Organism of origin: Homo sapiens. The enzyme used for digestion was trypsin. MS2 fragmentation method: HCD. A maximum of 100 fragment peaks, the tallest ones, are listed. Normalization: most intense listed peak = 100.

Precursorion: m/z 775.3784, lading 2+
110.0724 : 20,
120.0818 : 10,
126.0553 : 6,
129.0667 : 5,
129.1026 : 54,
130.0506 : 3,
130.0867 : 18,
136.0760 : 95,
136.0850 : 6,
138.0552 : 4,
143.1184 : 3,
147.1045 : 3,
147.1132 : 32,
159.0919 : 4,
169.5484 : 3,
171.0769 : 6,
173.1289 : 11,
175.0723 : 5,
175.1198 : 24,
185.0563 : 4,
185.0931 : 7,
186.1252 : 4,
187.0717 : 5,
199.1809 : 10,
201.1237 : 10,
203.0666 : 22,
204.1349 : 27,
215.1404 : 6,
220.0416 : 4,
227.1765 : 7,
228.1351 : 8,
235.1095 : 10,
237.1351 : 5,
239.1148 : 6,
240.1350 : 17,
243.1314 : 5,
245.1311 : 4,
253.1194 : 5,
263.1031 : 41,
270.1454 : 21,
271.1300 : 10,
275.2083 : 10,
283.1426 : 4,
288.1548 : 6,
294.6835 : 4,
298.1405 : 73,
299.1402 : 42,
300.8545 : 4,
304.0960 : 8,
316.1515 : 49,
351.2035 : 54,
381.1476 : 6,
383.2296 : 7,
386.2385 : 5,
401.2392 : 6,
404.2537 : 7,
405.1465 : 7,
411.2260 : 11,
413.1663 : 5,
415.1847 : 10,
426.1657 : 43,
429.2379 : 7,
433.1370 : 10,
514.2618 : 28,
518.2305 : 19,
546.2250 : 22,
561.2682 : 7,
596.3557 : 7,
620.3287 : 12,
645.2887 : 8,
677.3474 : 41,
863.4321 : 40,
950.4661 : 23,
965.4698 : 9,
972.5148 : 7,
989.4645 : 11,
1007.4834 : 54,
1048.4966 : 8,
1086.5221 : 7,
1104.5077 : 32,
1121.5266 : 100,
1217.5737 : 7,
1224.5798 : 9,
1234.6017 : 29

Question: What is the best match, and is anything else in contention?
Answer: N(deam)SLLNGSWGSEEKK
Probability: 0.99

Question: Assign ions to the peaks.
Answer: 129.1026 [y1-H2O] | 130.0867 [y1-NH3] | 147.1132 [y1] | 159.0919 [immonium W] | 173.1289 [SL-CO internal] | 175.0723 [a2] | 185.0563 [b2-H2O] | 199.1809 [LL-CO internal] | 201.1237 [SL internal] | 203.0666 [b2] | 227.1765 [LL internal] | 228.1351 [LN internal] | 275.2083 [y2] | 288.1548 [a3] | 298.1405 [b3-H2O] | 316.1515 [b3] | 386.2385 [y3-H2O] | 401.2392 [a4] | 404.2537 [y3] | 411.2260 [b4-H2O] | 429.2379 [b4] | 561.2682 [y10++] | 620.3287 [y5] | 677.3474 [y6] | 863.4321 [y7] | 950.4661 [y8] | 989.4645 [y9-H2O] | 1007.4834 [y9] | 1104.5077 [y10-NH3] | 1121.5266 [y10] | 1217.5737 [y11-NH3] | 1234.6017 [y11]

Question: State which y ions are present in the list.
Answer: y1, y2, y3, y5, y6, y7, y8, y9, y10 and y11.